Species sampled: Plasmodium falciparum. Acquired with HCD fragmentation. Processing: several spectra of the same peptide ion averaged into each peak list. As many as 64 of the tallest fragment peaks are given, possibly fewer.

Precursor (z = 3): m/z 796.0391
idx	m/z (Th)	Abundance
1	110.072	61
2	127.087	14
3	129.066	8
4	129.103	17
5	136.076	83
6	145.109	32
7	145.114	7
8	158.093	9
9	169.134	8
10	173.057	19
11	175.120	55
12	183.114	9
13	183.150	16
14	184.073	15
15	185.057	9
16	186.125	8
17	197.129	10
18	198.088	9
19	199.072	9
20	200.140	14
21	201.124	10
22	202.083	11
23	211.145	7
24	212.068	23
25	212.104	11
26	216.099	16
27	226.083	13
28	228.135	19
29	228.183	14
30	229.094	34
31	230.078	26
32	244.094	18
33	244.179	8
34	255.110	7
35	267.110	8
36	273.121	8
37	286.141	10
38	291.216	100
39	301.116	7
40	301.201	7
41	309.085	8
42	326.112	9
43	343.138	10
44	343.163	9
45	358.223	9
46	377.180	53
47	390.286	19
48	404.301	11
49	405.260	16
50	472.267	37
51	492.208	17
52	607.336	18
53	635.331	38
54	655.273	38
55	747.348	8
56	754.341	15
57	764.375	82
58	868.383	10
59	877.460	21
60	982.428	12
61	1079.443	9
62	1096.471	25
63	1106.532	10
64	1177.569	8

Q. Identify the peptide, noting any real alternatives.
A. [+144.1021]-VNNYEIGDGAINNNVYDSDR
Confidence: 0.99

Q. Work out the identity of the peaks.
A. 175.120: y1 | 377.180: y3 | 492.208: y4 | 655.273: y5 | 754.341: y6 | 868.383: y7 | 982.428: y8 | 1096.471: y9 | 244.179: b1 | 358.223: b2 | 472.267: b3 | 635.331: b4 | 764.375: b5 | 877.460: b6 | 1106.532: b9 | 1177.569: b10 | 158.093: y1-NH3 | 273.121: y2-NH3 | 1079.443: y9-NH3 | 747.348: b5-NH3 | 607.336: a4 | 129.066: internal GA | 173.057: internal GD | 200.140: internal IN-CO | 228.135: internal IN | 229.094: internal NN | 230.078: internal GDG | 244.094: internal DGA | 286.141: internal IGD | 301.116: internal GDGA | 343.138: internal NNN | 343.163: internal IGDG | 136.076: Imm-Y | 145.109: tag ion

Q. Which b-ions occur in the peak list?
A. b1, b2, b3, b4, b5, b6, b9 and b10.